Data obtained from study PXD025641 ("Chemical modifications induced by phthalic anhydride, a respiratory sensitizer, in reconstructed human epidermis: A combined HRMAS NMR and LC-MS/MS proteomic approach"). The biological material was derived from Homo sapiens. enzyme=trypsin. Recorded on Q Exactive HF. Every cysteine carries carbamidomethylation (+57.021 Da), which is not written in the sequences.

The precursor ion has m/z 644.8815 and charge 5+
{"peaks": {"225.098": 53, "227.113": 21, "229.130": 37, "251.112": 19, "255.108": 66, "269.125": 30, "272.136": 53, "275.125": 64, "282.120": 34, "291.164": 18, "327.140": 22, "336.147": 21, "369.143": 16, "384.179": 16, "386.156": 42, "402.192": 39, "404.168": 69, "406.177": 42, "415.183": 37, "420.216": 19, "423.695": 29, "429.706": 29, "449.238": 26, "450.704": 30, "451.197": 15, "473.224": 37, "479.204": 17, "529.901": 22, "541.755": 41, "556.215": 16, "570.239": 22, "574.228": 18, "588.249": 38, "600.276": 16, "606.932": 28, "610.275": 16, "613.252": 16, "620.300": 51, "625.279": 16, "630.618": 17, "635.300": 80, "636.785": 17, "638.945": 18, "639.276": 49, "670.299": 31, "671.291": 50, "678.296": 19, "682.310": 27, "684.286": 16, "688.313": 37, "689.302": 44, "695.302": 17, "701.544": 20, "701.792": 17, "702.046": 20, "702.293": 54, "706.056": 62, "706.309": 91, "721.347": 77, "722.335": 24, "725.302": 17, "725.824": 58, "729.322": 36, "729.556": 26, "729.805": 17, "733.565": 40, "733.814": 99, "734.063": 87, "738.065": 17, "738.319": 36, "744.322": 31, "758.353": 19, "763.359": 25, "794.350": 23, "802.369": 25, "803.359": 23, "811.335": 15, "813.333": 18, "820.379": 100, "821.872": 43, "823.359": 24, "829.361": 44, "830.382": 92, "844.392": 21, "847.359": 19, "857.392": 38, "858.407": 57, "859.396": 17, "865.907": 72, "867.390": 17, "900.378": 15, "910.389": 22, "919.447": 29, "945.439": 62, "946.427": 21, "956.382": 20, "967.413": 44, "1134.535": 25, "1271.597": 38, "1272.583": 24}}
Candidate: GGR[Deamidated]QGSHYEQSVDSSGHSGSHHSHTTSQER
Certainty: high, 90%
Formula: C127H190N48O52
Calculated monoisotopic mass: 3219.3699 Da
Mass error: +0.4 ppm
Matched intensity: 25%
Bonds covered: 15 of 29
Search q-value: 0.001
Protein match: Filaggrin (FLG, P20930)
Observed mass: 3219.371 Da
Fragment assignments:
620.300  y5
721.347  y6
858.407  y7
429.706  y7(2+)
945.439  y8
473.224  y8(2+)
541.755  y9(2+)
610.275  y10(2+)
682.310  y12(2+)
725.824  y13(2+)
794.350  y14(2+)
529.901  y14(3+)
606.932  y17(3+)
967.413  y18(2+)
678.296  y19(3+)
847.359  y23(3+)
272.136  b3
701.792  b13(2+)
638.945  b19(3+)
857.392  y16-H2O(2+)
255.108  b3-NH3
956.382  b9-NH3
282.120  internal GSH